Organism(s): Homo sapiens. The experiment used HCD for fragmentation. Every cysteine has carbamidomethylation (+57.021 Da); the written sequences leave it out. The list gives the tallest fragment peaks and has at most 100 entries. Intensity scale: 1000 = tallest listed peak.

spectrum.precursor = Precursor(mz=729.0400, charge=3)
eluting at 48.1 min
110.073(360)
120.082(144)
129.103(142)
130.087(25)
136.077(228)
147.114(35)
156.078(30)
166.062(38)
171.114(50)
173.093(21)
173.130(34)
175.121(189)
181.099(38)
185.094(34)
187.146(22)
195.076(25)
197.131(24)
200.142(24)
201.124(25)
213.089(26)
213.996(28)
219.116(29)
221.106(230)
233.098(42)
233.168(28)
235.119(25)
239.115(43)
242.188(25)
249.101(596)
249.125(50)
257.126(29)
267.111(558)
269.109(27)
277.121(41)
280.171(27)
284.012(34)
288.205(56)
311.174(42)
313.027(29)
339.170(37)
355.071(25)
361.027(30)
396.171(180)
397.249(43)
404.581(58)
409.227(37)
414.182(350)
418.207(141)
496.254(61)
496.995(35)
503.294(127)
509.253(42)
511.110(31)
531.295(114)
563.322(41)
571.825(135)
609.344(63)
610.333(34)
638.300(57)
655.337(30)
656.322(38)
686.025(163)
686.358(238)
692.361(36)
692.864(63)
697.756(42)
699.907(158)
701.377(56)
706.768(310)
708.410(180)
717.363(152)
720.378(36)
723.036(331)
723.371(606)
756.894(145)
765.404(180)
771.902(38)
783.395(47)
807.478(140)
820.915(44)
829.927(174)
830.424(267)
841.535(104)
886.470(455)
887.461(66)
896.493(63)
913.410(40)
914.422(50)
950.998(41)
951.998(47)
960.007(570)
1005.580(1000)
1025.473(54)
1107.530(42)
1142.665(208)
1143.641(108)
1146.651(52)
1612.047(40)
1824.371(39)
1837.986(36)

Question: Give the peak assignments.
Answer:
immonium H: 110.07
immonium F: 120.08
immonium Y: 136.08
internal TV-CO: 173.13
y1: 175.12
internal TV: 201.12
internal HP: 235.12
a2: 239.12
b2-H2O: 249.10
internal QQ: 257.13
b2: 267.11
internal MH: 269.11
b3-H2O: 396.17
internal PTVV: 397.25
y3: 409.23
b3: 414.18
y4: 496.25
y9++: 503.29
b4-H2O: 509.25
y10++: 571.83
y5: 609.34
b5-H2O: 638.30
y17+++: 686.03
y17+++ M+1: 686.36
y12-NH3++: 692.86
y12++: 701.38
y6: 708.41
precursor-H2O+++: 723.04
precursor-NH3+++: 723.37
y13-NH3++: 756.89
y13++: 765.40
y7: 807.48
y14-H2O++: 820.92
y14++: 829.93
y14++ M+1: 830.42
y15++: 886.47
y16-H2O++: 951.00
y16++: 960.01
y9: 1005.58

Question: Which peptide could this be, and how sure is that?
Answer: EHFLEQQMHPTVVISAYR - 99%